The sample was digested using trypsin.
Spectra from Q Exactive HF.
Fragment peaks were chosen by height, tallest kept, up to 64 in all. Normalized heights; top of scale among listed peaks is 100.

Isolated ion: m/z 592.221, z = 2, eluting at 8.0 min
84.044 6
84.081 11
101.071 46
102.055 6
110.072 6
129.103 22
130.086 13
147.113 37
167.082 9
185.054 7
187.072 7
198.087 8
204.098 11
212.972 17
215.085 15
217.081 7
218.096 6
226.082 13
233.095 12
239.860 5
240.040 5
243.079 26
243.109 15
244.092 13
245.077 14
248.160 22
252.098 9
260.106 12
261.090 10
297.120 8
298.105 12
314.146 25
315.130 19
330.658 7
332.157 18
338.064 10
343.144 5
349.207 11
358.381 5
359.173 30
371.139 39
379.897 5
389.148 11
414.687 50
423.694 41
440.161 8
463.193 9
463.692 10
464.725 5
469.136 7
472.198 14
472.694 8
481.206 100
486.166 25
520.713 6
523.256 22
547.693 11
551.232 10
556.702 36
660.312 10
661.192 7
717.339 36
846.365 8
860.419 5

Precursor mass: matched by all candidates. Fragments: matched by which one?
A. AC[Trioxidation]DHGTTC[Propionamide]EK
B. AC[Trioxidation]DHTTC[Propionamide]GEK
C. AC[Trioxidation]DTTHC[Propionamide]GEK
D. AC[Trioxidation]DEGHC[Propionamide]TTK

Option D, AC[Trioxidation]DEGHC[Propionamide]TTK.

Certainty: fairly high, 90%
Peaks accounted for:
84.044: imm E-H2O
84.081: imm K-NH3
102.055: imm E
110.072: imm H
129.103: y1-H2O
130.086: y1-NH3
147.113: y1
187.072: internal EG
217.081: internal DE-CO
245.077: internal DE
248.160: y2
330.658: y5 2+
338.064: b3
349.207: y3
359.173: y6 2+
414.687: y7-H2O 2+
423.694: y7 2+
472.198: y8-H2O 2+
472.694: y8-NH3 2+
481.206: y8 2+
523.256: y4
547.693: y9-H2O 2+
556.702: y9 2+
660.312: y5
661.192: b6
717.339: y6
846.365: y7